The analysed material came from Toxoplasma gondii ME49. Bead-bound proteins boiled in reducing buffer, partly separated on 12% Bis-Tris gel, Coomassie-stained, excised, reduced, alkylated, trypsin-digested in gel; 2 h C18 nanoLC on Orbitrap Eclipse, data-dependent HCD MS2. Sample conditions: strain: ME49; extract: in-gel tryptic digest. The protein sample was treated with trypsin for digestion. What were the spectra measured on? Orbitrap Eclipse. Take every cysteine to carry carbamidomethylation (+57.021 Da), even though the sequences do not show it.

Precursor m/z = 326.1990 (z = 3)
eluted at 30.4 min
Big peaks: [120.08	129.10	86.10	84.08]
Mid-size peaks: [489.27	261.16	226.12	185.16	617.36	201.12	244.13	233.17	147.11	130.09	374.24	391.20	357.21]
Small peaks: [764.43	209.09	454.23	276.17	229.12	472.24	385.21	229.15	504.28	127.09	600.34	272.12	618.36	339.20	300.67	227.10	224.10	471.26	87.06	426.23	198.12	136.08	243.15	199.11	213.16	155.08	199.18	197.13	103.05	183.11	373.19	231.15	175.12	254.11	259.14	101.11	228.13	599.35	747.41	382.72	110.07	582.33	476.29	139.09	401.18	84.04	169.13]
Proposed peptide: VLFKDLNK
P(correct): 99%
Other contenders: nothing close
PTMs: none
Calculated mass: 975.5753 Da
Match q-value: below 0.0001
Measured neutral mass: 975.575 Da
Stretches of unproven order: V1-L2
Annotation: immonium K-17 at 84.08; immonium L/I at 86.10; immonium N at 87.06; immonium K at 101.11; immonium F at 120.08; y1-18 at 129.10; y1-17 at 130.09; y1 at 147.11; a2 at 185.16; DL-28 internal at 201.12; b2 at 213.16; LN internal at 228.13; DL internal at 229.12; y2-18 at 243.15; y2-17 at 244.13; y2 at 261.16; FK internal at 276.17; y5-17^2 at 300.67; y3-17 at 357.21; y3 at 374.24; y6^2 at 382.72; FKD internal at 391.20; y4-18 at 471.26; y4-17 at 472.24; y4 at 489.27; LFKD internal at 504.28; y5-18 at 599.35; y5-17 at 600.34; y5 at 617.36; y6-17 at 747.41; y6 at 764.43